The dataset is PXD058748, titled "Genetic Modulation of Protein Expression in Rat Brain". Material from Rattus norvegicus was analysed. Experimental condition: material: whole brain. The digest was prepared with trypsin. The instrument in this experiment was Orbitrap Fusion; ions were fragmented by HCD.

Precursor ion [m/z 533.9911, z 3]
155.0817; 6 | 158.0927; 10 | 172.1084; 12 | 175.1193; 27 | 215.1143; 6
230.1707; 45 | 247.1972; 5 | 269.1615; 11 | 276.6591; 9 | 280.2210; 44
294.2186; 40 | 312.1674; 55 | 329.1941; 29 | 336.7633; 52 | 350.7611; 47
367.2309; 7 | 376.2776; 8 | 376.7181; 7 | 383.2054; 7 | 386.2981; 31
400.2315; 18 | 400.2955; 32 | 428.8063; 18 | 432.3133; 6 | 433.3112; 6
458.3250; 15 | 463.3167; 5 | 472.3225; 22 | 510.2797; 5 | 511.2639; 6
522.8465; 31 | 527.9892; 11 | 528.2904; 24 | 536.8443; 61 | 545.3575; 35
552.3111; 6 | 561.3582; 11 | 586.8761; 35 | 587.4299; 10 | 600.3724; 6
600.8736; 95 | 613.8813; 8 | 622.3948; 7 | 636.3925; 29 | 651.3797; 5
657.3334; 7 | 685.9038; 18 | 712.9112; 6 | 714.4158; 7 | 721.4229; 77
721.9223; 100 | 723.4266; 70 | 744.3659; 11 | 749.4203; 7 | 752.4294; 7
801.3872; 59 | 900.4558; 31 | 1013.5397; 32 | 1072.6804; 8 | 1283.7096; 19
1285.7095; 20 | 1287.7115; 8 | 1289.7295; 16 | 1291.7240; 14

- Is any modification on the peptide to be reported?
  Yes. To be listed: a TMT 6/10/11-plex tag on the N-terminus and a TMT 6/10/11-plex tag on K1.

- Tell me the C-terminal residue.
  Arginine, R.

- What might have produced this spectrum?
  [TMT6plex]-K[TMT6plex]LVGSEQAPGR
Reliability: 99%
Other candidates: none found

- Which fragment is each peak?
  600.8736 b7 2+, 536.8443 b6 2+, 801.3872 y8, 312.1674 y3-NH3, 350.7611 b2 2+, 230.1707 tag ion, 294.2186 b1 2+, 400.2955 b3 2+, 1013.5397 y10, 900.4558 y9, 636.3925 b8 2+, 329.1941 y3, 175.1193 y1, 528.2904 y5, 472.3225 b5 2+, 400.2315 y4, 428.8063 b4 2+, 744.3659 y7, 527.9892 prec-H2O 3+, 587.4299 b1, 158.0927 y1-NH3, 1072.6804 b6, 657.3334 y6, 383.2054 y4-NH3, 215.1143 y2-NH3, 511.2639 y5-NH3, 155.0817 int. PG, 463.3167 b5-H2O 2+

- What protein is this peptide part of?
  Rab-like protein 6 (Rabl6, A6JT87), residues 7 to 17.